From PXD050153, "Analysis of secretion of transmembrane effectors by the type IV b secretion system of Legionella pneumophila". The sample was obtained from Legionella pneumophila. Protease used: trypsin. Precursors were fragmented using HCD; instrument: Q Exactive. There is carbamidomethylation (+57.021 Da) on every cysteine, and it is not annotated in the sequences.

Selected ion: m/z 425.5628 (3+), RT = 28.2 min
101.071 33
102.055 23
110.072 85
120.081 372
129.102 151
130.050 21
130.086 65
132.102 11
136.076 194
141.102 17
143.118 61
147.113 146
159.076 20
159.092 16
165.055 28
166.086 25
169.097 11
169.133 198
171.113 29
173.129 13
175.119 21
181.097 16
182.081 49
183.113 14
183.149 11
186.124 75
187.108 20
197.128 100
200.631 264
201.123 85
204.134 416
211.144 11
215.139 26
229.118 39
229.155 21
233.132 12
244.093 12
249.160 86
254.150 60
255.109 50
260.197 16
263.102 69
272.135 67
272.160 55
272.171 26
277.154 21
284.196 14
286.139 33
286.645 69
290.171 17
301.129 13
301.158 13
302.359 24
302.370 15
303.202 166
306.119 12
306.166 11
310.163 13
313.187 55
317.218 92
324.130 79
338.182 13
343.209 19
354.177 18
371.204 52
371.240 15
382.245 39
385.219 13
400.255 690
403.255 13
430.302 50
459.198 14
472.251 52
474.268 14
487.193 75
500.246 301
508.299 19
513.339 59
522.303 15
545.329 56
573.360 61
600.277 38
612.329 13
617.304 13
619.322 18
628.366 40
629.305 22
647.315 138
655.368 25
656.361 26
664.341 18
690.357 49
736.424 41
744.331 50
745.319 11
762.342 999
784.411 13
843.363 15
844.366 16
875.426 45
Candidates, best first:
1. DRVEFDIPVGK (prob. 0.99)
Chemical formula: C57H91N15O18
Precursor error: -0.1 ppm
Share of listed intensity explained: 71%
Bond coverage: 9 of 10
Protein's organism: Legionella pneumophila
Observed mass: 1273.667 Da
Cleavage: one end was not made by the enzyme
Order not shown by the fragments: D1-R2
Fragment assignments: 102.06 = imm E | 120.08 = imm F | 129.10 = y1-H2O | 130.09 = y1-NH3 | 147.11 = y1 | 169.13 = int PV-CO | 183.15 = int IP-CO | 186.12 = y2-H2O | 187.11 = y2-NH3 | 197.13 = int PV | 200.63 = y4 2+ | 201.12 = int VE-CO | 204.13 = y2 | 211.14 = int IP | 229.12 = int VE | 254.15 = int PVG | 255.11 = b2-NH3 | 263.10 = int FD | 272.14 = b2 | 303.20 = y3 | 343.21 = a3 | 354.18 = b3-NH3 | 371.20 = b3 | 382.25 = y4-H2O | 385.22 = int RVE | 400.26 = y4 | 472.25 = a4 | 500.25 = b4 | 513.34 = y5 | 619.32 = a5 | 628.37 = y6 | 629.31 = b5-H2O | 647.32 = b5 | 744.33 = b6-H2O | 745.32 = b6-NH3 | 762.34 = b6 | 875.43 = b7